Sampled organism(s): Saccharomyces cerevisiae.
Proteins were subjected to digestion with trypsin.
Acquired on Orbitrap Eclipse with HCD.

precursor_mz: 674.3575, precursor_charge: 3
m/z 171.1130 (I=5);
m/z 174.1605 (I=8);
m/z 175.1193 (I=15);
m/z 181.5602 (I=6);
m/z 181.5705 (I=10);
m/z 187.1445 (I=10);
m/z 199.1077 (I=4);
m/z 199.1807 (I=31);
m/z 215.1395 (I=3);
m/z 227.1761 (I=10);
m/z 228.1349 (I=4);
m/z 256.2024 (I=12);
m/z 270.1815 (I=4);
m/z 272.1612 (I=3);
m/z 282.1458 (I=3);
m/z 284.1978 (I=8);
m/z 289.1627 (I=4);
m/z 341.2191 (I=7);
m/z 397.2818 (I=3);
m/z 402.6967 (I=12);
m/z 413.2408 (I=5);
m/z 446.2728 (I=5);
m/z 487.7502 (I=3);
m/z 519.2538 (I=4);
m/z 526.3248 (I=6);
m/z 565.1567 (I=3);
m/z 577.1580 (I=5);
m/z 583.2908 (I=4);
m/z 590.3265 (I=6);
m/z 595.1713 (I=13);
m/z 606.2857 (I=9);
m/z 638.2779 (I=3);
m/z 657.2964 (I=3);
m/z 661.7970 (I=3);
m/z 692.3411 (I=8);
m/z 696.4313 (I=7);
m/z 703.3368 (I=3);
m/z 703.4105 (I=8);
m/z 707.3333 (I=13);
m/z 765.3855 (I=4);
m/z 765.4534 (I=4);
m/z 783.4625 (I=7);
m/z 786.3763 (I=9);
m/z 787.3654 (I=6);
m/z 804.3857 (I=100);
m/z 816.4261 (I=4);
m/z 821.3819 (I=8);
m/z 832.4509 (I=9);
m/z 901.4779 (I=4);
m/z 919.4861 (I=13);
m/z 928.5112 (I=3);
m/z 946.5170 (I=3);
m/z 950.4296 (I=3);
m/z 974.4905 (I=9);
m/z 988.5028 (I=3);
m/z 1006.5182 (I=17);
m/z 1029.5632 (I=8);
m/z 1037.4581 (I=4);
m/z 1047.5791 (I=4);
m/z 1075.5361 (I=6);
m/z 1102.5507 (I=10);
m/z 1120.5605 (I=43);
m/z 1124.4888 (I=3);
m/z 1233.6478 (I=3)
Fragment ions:
- 175.1193: y1
- 289.1627: y2
- 519.2538: y4
- 606.2857: y5
- 707.3333: y6
- 804.3857: y7
- 402.6967: y7++
- 974.4905: y8
- 487.7502: y8++
- 1075.5361: y9
- 284.1978: b2
- 397.2818: b3
- 526.3248: b4
- 696.4313: b5
- 783.4625: b6
- 1047.5791: b8
- 786.3763: y7-H2O
- 787.3654: y7-NH3
- 765.4534: b6-H2O
- 928.5112: b7-H2O
- 1029.5632: b8-H2O
- 256.2024: a2
- 171.1130: int(PT-CO)
- 199.1077: int(PT)
- 199.1807: int(IL-CO)
- 227.1761: int(IL)
- 272.1612: int(TK(+42.01))
- 413.2408: int(LEK(+42.01))
Assignment: K(+42.01)ILEK(+42.01)SYTK(+42.01)PTSTENR [likely]; (+42.01)-KILEK(+42.01)SYTK(+42.01)PTSTENR [long shot]
Localization is not certain.
Source protein: Serine/threonine-protein kinase PSK1 (PSK1, P31374); Residues: 621-636; Organism: Saccharomyces cerevisiae; Neutral mass: 2020.051 Da